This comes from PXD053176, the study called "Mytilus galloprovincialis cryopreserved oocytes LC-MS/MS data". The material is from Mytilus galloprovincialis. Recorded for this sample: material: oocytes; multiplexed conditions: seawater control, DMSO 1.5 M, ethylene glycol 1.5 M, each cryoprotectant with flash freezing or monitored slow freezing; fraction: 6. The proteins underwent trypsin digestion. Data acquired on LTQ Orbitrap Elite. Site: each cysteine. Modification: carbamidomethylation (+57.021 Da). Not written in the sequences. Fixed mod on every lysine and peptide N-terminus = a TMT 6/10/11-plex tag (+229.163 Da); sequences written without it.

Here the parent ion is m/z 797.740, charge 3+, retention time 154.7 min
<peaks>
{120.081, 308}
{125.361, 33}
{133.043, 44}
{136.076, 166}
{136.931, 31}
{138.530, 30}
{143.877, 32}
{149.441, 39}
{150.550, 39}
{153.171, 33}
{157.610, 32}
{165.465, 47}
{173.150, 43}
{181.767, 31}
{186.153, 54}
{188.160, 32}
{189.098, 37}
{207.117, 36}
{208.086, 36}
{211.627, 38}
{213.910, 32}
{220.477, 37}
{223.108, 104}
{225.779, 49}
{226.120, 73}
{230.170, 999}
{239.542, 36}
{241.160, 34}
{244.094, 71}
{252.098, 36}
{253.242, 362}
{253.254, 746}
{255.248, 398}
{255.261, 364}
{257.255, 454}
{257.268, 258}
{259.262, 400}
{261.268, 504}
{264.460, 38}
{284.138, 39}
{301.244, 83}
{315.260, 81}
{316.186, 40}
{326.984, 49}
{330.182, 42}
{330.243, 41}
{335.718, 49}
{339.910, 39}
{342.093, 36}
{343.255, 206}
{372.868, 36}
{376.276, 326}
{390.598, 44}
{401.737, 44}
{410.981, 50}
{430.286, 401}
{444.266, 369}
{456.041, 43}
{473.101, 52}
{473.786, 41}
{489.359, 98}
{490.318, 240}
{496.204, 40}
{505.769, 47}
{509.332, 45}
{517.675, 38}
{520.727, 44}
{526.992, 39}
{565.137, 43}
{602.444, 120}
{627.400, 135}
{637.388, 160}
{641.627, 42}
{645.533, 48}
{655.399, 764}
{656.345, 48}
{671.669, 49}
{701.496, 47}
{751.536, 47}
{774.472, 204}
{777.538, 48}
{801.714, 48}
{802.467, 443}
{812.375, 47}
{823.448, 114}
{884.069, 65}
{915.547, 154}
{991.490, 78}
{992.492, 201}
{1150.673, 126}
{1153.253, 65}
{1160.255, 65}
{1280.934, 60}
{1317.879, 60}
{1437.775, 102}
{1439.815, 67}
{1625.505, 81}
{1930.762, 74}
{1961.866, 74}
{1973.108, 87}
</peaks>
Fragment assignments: 230.170 tag ion, 655.399 b4, 802.467 b5, 430.286 b2, 376.276 y1, 120.081 immonium F, 490.318 y2, 343.255 b1, 774.472 a5, 136.076 immonium Y, 637.388 y3, 915.547 b6, 627.400 a4, 823.448 y5, 315.260 a1, 509.332 b3-H2O, 133.043 immonium C(cam)
Peptide candidates:
  LSPQFLCSYDQDAFNK 99%
Mods: only the fixed ones
Calculated mass: 2390.1982 Da
Share of listed intensity explained: 38%
Bonds covered: 9 of 15
Protein's organism: Mytilus galloprovincialis